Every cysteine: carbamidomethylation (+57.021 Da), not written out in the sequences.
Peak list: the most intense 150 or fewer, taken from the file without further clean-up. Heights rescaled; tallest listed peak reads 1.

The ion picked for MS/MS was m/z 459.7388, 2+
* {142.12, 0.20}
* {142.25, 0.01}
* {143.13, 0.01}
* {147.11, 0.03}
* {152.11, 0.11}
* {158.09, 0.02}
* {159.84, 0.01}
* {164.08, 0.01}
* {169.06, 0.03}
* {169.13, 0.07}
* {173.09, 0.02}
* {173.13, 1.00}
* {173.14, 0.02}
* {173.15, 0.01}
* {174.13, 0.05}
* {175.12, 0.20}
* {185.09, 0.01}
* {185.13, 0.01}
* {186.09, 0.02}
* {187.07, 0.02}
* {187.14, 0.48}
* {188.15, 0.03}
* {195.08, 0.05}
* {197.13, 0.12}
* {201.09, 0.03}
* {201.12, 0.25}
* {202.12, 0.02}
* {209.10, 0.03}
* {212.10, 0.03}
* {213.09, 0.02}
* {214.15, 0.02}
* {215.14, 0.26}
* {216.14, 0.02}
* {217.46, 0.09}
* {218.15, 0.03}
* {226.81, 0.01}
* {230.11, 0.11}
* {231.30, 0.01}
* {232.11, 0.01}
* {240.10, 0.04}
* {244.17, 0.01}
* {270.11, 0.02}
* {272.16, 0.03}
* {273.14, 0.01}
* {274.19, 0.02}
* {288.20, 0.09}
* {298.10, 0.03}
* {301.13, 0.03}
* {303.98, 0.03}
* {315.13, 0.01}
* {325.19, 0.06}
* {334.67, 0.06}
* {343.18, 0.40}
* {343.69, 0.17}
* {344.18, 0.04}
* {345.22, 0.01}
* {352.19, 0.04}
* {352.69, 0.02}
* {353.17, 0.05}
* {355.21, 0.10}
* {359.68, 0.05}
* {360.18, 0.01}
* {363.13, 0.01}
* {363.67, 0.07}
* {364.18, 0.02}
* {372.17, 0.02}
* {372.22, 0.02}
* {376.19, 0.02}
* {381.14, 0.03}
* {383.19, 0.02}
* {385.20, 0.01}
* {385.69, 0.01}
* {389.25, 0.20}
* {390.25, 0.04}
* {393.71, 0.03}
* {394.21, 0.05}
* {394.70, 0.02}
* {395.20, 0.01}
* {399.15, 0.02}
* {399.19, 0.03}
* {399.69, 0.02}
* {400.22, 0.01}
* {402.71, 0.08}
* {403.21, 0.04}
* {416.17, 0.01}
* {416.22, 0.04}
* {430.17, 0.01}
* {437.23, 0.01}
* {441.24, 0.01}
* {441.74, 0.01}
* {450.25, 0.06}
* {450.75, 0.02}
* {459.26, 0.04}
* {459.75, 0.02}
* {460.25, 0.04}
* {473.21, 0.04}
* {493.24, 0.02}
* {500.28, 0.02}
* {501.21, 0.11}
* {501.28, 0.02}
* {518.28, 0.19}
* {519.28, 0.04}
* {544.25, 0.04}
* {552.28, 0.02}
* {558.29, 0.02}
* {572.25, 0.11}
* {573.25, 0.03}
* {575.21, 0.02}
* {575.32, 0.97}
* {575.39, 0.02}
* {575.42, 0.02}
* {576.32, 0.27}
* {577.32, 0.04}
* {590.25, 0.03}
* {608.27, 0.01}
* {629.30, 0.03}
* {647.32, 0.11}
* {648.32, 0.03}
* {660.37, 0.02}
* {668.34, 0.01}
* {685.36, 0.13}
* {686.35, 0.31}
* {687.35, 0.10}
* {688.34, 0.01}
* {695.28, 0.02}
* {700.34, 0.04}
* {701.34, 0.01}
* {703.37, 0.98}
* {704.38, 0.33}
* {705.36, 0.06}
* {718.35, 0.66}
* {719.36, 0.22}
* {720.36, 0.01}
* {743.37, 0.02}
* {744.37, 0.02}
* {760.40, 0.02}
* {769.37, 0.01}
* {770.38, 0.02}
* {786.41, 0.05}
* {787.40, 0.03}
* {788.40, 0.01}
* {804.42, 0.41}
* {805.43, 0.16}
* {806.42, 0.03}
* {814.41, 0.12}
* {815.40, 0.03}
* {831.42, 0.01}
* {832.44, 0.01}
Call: SLAEYHAK
Certainty: near certain
Other contenders: none
Modifications: none; Elemental formula: C41H63N11O13; Share of listed intensity explained: 27%; Protein match: Apolipoprotein A-I (APOA1, P15497); Precursor neutral mass: 917.463 Da; Specificity: one end was not made by the enzyme
Annotation: 173.13 (a2); 718.35 (y6); 201.12 (b2); 719.36 (y6 M+1); 518.28 (y4); 814.41 (y7-NH3); 647.32 (y5); 501.21 (int AEYH); 355.21 (y3); 174.13 (a2 M+1); 359.68 (y6^2); 700.34 (y6-H2O); 416.22 (y7^2); 519.28 (y4 M+1); 218.15 (y2); 147.11 (y1); 815.40 (y7-NH3 M+1); 629.30 (y5-H2O); 648.32 (y5 M+1); 272.16 (b3); 383.19 (b4-H2O); 202.12 (b2 M+1); 430.17 (int EYH); 360.18 (y6^2 M+1); 720.36 (y6 M+2); 244.17 (a3)

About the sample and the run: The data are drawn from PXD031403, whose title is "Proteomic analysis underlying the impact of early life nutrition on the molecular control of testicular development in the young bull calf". The sample derives from Bos taurus. Recorded for this sample: material: testes parenchyma. Enzymatic digestion was performed using trypsin. Instrument = Q Exactive; fragmentation = HCD.